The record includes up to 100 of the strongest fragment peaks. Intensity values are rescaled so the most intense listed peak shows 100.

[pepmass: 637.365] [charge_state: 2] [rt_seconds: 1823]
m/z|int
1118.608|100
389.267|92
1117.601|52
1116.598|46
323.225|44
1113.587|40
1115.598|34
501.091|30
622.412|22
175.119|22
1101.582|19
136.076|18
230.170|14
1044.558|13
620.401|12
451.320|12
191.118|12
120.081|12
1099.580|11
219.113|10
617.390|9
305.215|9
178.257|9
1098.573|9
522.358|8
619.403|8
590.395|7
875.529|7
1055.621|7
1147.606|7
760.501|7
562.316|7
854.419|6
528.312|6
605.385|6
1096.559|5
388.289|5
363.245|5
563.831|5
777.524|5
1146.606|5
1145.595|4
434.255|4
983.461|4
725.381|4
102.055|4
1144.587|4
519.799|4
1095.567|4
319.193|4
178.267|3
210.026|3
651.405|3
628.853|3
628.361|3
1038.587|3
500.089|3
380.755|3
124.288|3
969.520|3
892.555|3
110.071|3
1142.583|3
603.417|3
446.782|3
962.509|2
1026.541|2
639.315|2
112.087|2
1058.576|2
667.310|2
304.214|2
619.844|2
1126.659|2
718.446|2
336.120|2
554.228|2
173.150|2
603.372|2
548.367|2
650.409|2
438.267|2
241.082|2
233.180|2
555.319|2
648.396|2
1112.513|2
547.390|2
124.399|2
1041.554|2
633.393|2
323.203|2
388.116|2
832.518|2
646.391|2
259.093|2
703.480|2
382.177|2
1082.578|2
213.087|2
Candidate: FAYDGLK(tmtpro)R
Assignment confidence: 99%
Modified residues: a TMTpro tag on K7 | Calculated monoisotopic mass: 1272.7151 Da | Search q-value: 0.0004 | Protein's organism: Mus musculus
Fragment annotation: y(1) = 175.12, y(4) = 777.52, y(4)²⁺ = 389.27, y(5) = 892.56, y(5)²⁺ = 446.78, y(6) = 1055.62, y(6)²⁺ = 528.31, y(7) = 1126.66, y(7)²⁺ = 563.83, b(2) = 219.11, b(3) = 382.18, b(5) = 554.23, b(6) = 667.31, y(2)-NH3 = 590.40, y(3)-NH3 = 703.48, y(4)-NH3 = 760.50, y(4)-NH3²⁺ = 380.76, y(5)-NH3 = 875.53, y(5)-NH3²⁺ = 438.27, y(6)-NH3 = 1038.59, y(6)-NH3²⁺ = 519.80, y(7)-NH3²⁺ = 555.32, b(7)-NH3 = 1082.58, a(2) = 191.12, a(6) = 639.32, precursor-H2O²⁺ = 628.36, precursor-NH3²⁺ = 628.85, internal-YDG = 336.12, internal-GLK(tmtpro) = 603.42, internal-DGLK(tmtpro) = 718.45, immonium R-NH3 = 112.09, immonium F = 120.08, immonium Y = 136.08, cleaved tag = 305.22

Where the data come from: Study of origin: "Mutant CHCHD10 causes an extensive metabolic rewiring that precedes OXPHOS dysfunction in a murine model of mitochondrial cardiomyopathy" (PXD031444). Source species: Mus musculus. Sample conditions: material: heart. Protein cleavage by trypsin. The instrument was Orbitrap Fusion Lumos, and the fragmentation method was HCD.